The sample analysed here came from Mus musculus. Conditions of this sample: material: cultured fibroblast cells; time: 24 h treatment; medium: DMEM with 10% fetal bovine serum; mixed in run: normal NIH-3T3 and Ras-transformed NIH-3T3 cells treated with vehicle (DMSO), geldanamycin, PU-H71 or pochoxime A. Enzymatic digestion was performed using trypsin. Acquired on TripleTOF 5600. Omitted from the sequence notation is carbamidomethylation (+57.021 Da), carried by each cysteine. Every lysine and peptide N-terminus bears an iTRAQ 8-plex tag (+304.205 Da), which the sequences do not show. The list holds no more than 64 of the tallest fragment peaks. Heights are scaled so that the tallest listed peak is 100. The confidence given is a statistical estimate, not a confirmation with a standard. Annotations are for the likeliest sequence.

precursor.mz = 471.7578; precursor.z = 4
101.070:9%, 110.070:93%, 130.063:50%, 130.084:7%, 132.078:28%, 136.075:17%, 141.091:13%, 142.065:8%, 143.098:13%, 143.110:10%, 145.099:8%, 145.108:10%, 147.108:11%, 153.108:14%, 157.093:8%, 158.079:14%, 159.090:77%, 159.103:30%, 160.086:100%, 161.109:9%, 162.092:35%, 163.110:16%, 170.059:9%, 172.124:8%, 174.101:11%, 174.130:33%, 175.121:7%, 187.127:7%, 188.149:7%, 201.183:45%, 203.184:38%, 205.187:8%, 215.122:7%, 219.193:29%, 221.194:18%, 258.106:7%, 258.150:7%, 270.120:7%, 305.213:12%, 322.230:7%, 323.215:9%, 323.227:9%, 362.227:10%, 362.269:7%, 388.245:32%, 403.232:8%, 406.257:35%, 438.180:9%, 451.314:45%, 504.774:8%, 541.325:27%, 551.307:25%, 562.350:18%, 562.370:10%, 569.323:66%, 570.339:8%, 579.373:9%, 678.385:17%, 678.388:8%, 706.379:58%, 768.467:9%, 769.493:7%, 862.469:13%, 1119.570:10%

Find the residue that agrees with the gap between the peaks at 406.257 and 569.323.
The residue mass of tyrosine (Y) is 163.063, which matches the gap of 163.066.

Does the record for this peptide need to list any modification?
Negative.

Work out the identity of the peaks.
m/z 101.070: imm Q
m/z 110.070: imm H
m/z 136.075: imm Y
m/z 159.090: imm W
m/z 305.213: cleaved tag
m/z 403.232: b4²⁺
m/z 406.257: b1
m/z 451.314: y1
m/z 541.325: a2
m/z 551.307: b2-H2O
m/z 562.350: y2-NH3
m/z 569.323: b2
m/z 579.373: y2
m/z 678.388: a3
m/z 706.379: b3
m/z 862.469: b5
m/z 1119.570: b7

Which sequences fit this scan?
TYHVGEQWQK - 0.99

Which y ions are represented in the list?
y1 and y2.

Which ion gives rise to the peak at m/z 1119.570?
m/z 1119.570 is labelled b7, which refers to the first 7 residues (TYHVGEQ), charge 1+.

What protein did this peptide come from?
Fibronectin (Fn1, P11276), residues 2391 to 2400.

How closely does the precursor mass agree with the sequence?
Calculated m/z: 471.7611; error: -6.9 ppm.